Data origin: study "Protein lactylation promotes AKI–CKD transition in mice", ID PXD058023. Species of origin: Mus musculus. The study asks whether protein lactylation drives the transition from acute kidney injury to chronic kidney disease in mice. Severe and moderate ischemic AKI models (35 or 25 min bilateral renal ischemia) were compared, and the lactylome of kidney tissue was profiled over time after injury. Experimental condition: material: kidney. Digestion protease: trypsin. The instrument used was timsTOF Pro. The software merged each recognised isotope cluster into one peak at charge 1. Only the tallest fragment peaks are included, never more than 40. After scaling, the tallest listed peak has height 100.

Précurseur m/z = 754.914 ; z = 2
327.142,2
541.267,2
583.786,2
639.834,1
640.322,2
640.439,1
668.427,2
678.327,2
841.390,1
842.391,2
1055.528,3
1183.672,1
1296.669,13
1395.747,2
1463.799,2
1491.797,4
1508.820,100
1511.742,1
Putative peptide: IVLQK(hib)YHTINGH
ID confidence: 90%
Mods: hydroxyisobutyrylation on K5 | Bond coverage: 7 of 11 | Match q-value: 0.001 | Protein match: Heterogeneous nuclear ribonucleoproteins A2/B1 (Hnrnpa2b1, O88569) | Position in protein: 169-180 | Taxon: Mus musculus | Neutral mass: 1507.813 Da | Specificity: one end was not made by the enzyme | Order not shown by the fragments: L3-Q4, T8-I9, N10-H12
Annotation: y3 327.142 | y5 541.267 | y6 678.327 | y7 841.390 | y8 1055.528 | y10 1296.669 | y11 1395.747 | b5 668.427 | y9-NH3 2+ 583.786 | y10-H2O 2+ 639.834 | y10-NH3 2+ 640.322 | a5 640.439 | p 1508.820